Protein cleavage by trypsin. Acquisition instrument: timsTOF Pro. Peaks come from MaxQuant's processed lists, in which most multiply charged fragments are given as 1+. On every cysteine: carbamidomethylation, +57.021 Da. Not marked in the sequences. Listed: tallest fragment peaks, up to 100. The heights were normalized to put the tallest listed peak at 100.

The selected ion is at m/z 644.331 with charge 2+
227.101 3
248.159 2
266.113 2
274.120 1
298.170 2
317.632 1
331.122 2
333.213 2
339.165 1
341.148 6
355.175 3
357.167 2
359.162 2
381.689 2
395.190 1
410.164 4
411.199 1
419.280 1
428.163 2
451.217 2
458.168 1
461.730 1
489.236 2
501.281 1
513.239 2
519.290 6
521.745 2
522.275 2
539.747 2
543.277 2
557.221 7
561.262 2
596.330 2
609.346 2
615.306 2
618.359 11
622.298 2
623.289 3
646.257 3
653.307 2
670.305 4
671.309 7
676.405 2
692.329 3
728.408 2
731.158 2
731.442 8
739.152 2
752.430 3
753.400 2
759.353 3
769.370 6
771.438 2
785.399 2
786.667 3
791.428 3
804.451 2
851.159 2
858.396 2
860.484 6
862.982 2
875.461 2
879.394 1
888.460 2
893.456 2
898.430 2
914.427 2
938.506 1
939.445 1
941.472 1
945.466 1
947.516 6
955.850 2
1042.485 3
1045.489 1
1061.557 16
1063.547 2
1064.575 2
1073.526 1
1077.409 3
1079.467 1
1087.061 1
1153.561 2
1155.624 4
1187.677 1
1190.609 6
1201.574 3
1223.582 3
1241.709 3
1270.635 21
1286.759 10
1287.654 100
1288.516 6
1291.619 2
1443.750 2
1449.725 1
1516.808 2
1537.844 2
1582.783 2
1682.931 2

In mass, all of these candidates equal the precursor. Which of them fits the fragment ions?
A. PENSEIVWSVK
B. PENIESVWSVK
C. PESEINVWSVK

The peptide is PENSEIVWSVK (A).

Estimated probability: 99%
Fragment annotation:
| m/z | ion |
|---|---|
| 333.213 | y3 |
| 519.290 | y4 |
| 618.359 | y5 |
| 731.442 | y6 |
| 860.484 | y7 |
| 947.516 | y8 |
| 1061.557 | y9 |
| 1190.609 | y10 |
| 227.101 | b2 |
| 341.148 | b3 |
| 557.221 | b5 |
| 670.305 | b6 |
| 769.370 | b7 |
| 1042.485 | b9 |
| 501.281 | y4-H2O |
| 522.275 | y9-H2O^2 |
| 410.164 | b4-H2O |
| 1287.654 | p |
| 331.122 | int ENS |